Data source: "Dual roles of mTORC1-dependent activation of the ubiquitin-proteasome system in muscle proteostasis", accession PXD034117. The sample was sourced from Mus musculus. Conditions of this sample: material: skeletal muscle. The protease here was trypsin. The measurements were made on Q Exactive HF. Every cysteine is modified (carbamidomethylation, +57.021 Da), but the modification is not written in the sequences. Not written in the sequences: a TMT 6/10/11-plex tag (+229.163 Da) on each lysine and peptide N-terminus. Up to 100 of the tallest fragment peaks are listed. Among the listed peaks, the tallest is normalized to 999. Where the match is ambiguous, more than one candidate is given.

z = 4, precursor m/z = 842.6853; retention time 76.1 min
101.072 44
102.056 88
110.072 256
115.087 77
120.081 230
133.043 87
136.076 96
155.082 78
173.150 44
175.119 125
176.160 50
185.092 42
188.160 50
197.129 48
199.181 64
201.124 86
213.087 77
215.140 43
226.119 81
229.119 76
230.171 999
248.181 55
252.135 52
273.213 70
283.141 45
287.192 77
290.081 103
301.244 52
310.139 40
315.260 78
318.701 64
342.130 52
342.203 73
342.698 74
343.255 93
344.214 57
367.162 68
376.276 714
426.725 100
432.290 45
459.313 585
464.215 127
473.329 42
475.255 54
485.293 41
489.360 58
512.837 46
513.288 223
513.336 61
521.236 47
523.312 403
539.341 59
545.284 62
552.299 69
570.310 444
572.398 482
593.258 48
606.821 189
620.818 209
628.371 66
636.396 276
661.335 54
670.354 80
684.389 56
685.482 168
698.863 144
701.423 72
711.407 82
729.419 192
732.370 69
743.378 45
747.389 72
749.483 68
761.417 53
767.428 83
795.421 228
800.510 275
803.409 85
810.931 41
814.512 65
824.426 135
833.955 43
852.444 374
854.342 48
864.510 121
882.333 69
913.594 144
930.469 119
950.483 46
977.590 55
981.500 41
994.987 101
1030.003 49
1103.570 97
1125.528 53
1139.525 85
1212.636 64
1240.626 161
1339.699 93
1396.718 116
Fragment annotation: 376.276 y1 +K; 523.312 y2 +M(ox); 636.396 y3 +I; 318.701 y3^2; 749.483 y4 +I; 864.510 y5 +D; 977.590 y6 +L; 287.192 b1 +G; 513.288 b3 +PE; 570.310 b4 +G; 795.421 b6 +PQ; 852.444 b7 +G; 1103.570 b10 +PPG; 1240.626 b11 +H; 620.818 b11^2; 1339.699 b12 +V; 670.354 b12^2; 1396.718 b13 +G; 698.863 b13^2; 747.389 b14^2 +P; 824.426 b16^2 +PG; 930.469 b18^2 +PD; 994.987 b19^2 +E; 1139.525 b21^2 +CE; 459.313 y2-CH4SO; 572.398 y3-CH4SO; 685.482 y4-CH4SO; 800.510 y5-CH4SO; 913.594 y6-CH4SO; 803.409 y11-H2O^2; 552.299 b4-H2O; 485.293 a3; 767.428 a6; 1212.636 a11; 155.082 int(GP); 185.092 int(PD-CO); 201.124 int(LD-CO); 213.087 int(PD); 226.119 int(PQ); 229.119 int(LD); 252.135 int(GPP); 283.141 int(GPQ); 290.081 int(EC); 342.130 int(PDE); 342.203 int(ILD); 367.162 int(PGPD); 464.215 int(PPGPD); 545.284 int(PPGHVG); 593.258 int(PPGPDE); 101.072 imm Q; 102.056 imm E; 110.072 imm H; 133.043 imm C(cam); 230.171 cleaved tag
Possible peptides:
1. GPEGPQGPPGHVGPPGPDECEILDIIM(ox)K (prob. 0.99)
Formula: C142[13C]8H237N35[15N]2O46S2 | Error: +3.8 ppm | Bonds covered: 20 of 27 | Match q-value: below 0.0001 | From protein: Collagen alpha-1(VI) chain (Col6a1, Q04857) | Protein positions: 574-601 | Organism: Mus musculus